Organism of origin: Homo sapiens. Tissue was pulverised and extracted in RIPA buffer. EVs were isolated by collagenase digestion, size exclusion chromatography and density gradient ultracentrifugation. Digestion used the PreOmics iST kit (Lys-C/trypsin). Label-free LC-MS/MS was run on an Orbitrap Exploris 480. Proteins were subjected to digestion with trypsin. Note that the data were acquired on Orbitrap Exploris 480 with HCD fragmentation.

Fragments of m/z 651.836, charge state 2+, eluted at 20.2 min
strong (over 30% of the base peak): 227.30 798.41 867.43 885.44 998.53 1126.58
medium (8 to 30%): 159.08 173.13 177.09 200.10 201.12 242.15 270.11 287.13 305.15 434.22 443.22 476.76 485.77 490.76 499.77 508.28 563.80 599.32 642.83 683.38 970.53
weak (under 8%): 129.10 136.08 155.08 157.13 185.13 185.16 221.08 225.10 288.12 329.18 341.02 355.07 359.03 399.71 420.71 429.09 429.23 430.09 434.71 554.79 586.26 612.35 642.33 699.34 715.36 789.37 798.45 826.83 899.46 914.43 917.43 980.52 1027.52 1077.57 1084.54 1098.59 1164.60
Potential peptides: {"VLRENADSLQAS": "99%"}
Modified residues: none
Monoisotopic mass: 1301.6575 Da
Intensity explained: 72%
Bonds covered: 7 of 11
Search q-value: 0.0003
Observed mass: 1301.657 Da
Termini: one end was not made by the enzyme
Order not fixed by the main ion series: V1-N5
Labelled peaks: 159.08 (y2-H2O), 173.13 (internal-SL-CO), 177.09 (y2), 185.16 (a2), 200.10 (internal-QA), 201.12 (internal-SL), 242.15 (internal-LQ), 287.13 (y3-H2O), 288.12 (y3-NH3), 305.15 (y3), 329.18 (internal-SLQ), 399.71 (b7++), 434.22 (b8-H2O++), 434.71 (b8-NH3++), 443.22 (b8++), 490.76 (b9-H2O++), 499.77 (b9++), 554.79 (b10-H2O++), 563.80 (b10++), 599.32 (b11++), 612.35 (b5), 642.83 (prec-H2O++), 683.38 (b6), 798.41 (b7), 867.43 (b8-H2O), 885.44 (b8), 970.53 (a9), 980.52 (b9-H2O), 998.53 (b9), 1098.59 (a10), 1126.58 (b10)